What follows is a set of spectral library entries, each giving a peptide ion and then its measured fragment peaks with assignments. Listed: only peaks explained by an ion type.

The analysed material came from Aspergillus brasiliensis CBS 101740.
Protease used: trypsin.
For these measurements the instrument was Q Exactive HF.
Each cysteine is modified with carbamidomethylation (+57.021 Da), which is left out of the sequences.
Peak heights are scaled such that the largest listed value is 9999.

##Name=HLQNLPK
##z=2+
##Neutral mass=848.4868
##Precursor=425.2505
|mass|I|label|
|:-:|:-:|:-:|
|70.066|5024|immonium P|
|84.081|3794|immonium K-NH3|
|86.097|5161|immonium L/I|
|110.072|9730|immonium H|
|129.103|5991|y1-H2O|
|147.113|2236|y1|
|223.155|4038|a2|
|226.156|1969|y2-H2O|
|244.165|9999|y2|
|251.151|4165|b2|
|356.194|1920|int(LQN)|
|493.251|4145|b4|
|606.333|2400|b5|
Assignment confidence: 0.90